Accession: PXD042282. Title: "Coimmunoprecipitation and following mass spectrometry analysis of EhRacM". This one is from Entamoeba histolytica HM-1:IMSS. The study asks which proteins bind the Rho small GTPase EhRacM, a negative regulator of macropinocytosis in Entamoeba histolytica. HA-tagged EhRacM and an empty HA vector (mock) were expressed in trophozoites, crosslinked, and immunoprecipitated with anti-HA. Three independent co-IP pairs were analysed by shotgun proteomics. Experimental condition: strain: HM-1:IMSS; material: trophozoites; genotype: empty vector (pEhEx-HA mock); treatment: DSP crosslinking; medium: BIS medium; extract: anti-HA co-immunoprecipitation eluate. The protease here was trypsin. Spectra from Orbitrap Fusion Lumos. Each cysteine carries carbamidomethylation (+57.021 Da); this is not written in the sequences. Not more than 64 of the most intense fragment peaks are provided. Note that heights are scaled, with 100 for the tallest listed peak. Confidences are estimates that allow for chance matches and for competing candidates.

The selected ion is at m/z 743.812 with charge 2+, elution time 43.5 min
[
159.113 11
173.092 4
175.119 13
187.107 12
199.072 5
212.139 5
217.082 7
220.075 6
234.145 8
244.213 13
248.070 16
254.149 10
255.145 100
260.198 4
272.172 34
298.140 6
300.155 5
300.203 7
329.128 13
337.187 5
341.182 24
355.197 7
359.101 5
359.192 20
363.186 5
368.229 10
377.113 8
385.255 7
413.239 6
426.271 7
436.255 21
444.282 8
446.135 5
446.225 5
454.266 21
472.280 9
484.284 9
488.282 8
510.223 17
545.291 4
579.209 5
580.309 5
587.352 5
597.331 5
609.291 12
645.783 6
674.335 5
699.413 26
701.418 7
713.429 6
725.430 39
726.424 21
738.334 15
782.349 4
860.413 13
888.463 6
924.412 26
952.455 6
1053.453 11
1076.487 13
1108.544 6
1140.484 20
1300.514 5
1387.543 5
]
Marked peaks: a_2 (159.113), b_2 (187.107), y_2 (234.145), b_3-H2O (329.128), int CSE-H2O (359.101), y_3 (363.186), int CSE (377.113), y_4-CH4SO (446.225), y_4 (510.223), y_5-CH4SO (545.291), y_5 (609.291), y_6-CH4SO (674.335), y_6 (738.334), y_7-CH4SO (860.413), y_7 (924.412), y_8 (1053.453), y_9-CH4SO (1076.487), y_9 (1140.484), y_10 (1300.514), y_11 (1387.543)
Top candidate: VSCSEWEVM[Oxidation]ESK [firm, 99%]
Modified residues: oxidation on M9
Calculated mass: 1485.6116 Da
Explained intensity: 28%
Bond coverage: 10 of 11
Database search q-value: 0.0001
Source protein: AIG1 family protein (EHI_176700, B1N537)
Location: 267-278
Order not fixed by the main ion series: S11-K12